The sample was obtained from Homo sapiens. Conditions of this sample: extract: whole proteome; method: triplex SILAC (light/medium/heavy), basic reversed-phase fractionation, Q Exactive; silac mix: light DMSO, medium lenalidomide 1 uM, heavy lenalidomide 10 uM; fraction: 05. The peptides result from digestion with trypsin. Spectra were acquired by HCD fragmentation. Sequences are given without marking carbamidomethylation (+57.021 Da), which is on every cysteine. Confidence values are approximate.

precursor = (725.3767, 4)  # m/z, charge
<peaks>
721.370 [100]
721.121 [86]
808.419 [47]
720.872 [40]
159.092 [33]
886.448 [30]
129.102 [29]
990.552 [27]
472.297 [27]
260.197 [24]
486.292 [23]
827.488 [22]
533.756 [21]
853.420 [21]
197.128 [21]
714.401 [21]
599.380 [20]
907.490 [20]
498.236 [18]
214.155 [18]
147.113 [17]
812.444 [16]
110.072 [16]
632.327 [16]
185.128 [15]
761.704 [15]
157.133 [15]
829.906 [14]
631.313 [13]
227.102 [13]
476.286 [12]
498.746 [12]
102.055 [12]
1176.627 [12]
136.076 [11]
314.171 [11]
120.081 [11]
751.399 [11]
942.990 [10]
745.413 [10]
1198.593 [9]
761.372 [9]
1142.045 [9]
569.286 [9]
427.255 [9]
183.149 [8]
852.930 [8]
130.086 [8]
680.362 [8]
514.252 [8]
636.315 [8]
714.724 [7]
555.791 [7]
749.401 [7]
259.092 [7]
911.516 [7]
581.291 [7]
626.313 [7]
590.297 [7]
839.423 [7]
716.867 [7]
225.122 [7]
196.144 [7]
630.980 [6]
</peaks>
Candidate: QLEEEEKKIISEEHWYLDLPELK
Estimated confidence: 99%
Chemical formula: C132H204N30O43 | Calculated monoisotopic mass: 2897.4699 Da | Mass error: +2.7 ppm | Matched intensity: 60% | Cleavages seen: 11 of 22 | From protein: M-phase phosphoprotein 6 (MPHOSPH6, Q99547) | Location: 30-52 | Organism: Homo sapiens | Residues the ladder does not order: Q1-K8, S11-H14, P20-E21
Labelled peaks: y1 +K at 147.11; y2 +L at 260.20; y4 +PE at 486.29; y5 +L at 599.38; y6 +D at 714.40; y7 +L at 827.49; y8 +Y at 990.55; y9 +W at 1176.63; y13^2 at 829.91; y14^2 +I at 886.45; y15^2 +I at 942.99; y1-H2O at 129.10; y1-NH3 at 130.09; b2-NH3 at 225.12; b9-NH3^2 at 555.79; b14-H2O^2 at 852.93; b14-NH3^2 at 853.42; b18-NH3^2 at 1142.05; b19-NH3^2 at 1198.59; a2 at 214.16; parent-H2O^4 at 720.87; parent-NH3^4 at 721.12; int. PE at 227.10; int. EE at 259.09; E immonium at 102.06; H immonium at 110.07; Y immonium at 136.08; W immonium at 159.09; parent-NH3^4 13C at 721.37